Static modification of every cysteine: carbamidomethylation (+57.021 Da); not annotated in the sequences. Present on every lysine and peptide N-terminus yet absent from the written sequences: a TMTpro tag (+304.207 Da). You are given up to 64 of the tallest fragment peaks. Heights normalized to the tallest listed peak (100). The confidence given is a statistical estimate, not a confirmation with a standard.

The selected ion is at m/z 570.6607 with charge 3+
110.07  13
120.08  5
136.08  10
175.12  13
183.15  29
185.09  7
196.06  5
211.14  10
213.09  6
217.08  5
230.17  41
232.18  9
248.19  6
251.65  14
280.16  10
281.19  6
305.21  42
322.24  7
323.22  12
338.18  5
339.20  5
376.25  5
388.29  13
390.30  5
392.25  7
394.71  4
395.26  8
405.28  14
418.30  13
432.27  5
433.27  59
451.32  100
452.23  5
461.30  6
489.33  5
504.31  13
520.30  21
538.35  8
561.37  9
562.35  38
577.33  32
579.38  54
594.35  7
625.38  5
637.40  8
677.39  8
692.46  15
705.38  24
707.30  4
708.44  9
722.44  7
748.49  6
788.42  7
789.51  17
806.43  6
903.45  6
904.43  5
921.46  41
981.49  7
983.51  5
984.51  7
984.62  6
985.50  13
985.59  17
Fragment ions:
mz,ion
451.32,y1
579.38,y2
692.46,y3
789.51,y4
395.26,y4++
433.27,b1
520.30,b2
577.33,b3
705.38,b4
806.43,b5
921.46,b6
561.37,y2-H2O
562.35,y2-NH3
788.42,b5-H2O
903.45,b6-H2O
904.43,b6-NH3
405.28,a1
677.39,a4
183.15,internal PL-CO
185.09,internal DP-CO
211.14,internal PL
213.09,internal DP
217.08,internal TD
339.20,internal PLQ
305.21,tag ion
What it could be:
1. QSGQTDPLQK: 0.99
Modified residues: only the fixed ones | Formula: C61[13C]14H126N16[15N]4O24 | Monoisotopic mass: 1708.9605 Da | Bonds covered: 9 of 9 | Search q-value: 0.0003 | Measured neutral mass: 1708.960 Da

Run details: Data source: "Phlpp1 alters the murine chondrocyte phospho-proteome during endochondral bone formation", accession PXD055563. Organism: Mus musculus. Conditions of this sample: material: chondrocytes; extract: total protein (unenriched); fraction: 02. Proteins were cut into peptides with trypsin. Which instrument? Orbitrap Fusion Lumos.